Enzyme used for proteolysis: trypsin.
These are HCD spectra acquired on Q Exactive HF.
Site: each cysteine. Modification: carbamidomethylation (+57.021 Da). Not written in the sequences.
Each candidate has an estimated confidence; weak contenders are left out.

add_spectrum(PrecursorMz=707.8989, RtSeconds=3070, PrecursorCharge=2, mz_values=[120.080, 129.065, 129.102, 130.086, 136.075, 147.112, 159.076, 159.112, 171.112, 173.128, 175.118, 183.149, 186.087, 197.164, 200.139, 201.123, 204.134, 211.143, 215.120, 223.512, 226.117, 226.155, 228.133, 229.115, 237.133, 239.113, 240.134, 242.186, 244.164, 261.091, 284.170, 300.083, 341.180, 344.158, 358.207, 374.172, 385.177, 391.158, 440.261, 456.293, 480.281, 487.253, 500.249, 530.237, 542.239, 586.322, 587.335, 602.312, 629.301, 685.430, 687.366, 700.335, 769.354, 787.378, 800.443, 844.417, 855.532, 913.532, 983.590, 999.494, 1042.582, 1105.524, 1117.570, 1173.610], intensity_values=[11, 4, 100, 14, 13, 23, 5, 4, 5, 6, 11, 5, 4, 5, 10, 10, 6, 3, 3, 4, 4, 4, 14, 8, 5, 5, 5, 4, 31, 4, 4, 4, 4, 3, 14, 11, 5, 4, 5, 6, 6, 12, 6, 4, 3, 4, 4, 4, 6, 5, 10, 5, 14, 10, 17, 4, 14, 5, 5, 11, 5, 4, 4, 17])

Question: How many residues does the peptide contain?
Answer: 12 residues long.

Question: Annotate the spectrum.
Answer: y1+ +K = 147.112, y2+ +P = 244.164, y3+ +N = 358.207, y4+ +E = 487.253, y5+ +V = 586.322, y6+ +T = 687.366, y7+ +I = 800.443, y8+ +I = 913.532, y9+ +E = 1042.582, y10+ +M = 1173.610, b2+ +KL = 242.186, y1-H2O+ = 129.102, y1-NH3+ = 130.086, y2-H2O+ = 226.155, y3-NH3+ = 341.180, internal LME = 374.172

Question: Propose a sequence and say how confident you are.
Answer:
1. KLMEIITVENPK [very high, 99%]

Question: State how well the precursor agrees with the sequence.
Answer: The calculated m/z is 707.9023, so the error is -4.9 ppm.

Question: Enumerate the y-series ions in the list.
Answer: y1, y2, y3, y4, y5, y6, y7, y8, y9 and y10.

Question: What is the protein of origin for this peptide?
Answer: Golgi-specific brefeldin A-resistance guanine nucleotide exchange factor 1 (Gbf1, Q6DFZ1), residues 501 to 512.